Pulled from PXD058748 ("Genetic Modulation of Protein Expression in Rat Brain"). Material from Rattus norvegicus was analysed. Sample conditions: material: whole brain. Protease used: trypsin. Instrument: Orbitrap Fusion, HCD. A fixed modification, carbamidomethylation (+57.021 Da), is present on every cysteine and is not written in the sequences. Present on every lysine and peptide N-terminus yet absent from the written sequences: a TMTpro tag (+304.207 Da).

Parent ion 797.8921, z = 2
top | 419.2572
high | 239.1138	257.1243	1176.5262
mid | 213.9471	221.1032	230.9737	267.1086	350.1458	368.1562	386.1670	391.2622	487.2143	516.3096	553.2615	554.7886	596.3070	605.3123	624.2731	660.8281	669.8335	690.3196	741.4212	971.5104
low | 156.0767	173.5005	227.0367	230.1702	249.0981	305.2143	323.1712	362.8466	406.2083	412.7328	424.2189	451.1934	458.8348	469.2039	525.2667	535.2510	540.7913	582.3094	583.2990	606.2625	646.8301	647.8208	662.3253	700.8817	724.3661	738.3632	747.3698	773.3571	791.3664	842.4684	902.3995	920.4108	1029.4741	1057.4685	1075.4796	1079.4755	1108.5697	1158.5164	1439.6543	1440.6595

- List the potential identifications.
  NPPQTEHTEHT
Conf.: 99%
Next best: nothing close

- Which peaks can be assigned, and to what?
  {"b(1)": 419.26, "y(2)": 257.12, "y(10)": 1176.53, "y(2)-H2O": 239.11, "b(6)": 971.51, "b(8)-H2O^2+": 596.31, "y(3)-H2O": 368.16, "b(9)-H2O^2+": 660.83, "internal PPQTE": 553.26, "b(7)^2+": 554.79, "b(9)^2+": 669.83, "internal PPQTEH": 690.32, "b(8)^2+": 605.31, "y(5)": 624.27, "internal EH": 267.11, "b(2)": 516.31, "a(1)": 391.26, "b(4)": 741.42, "y(3)": 386.17, "y(4)": 487.21, "intact tag": 305.21, "y(10)-H2O": 1158.52, "internal EH-H2O": 249.10, "b(10)^2+": 738.36, "y(5)-H2O": 606.26, "internal PPQT": 424.22, "y(4)-H2O": 469.20, "b(7)": 1108.57, "b(5)": 842.47, "internal PPQ": 323.17, "y(9)": 1079.48}

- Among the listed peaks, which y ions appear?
  y2, y3, y4, y5, y9 and y10.

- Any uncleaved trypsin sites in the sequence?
  No missed sites.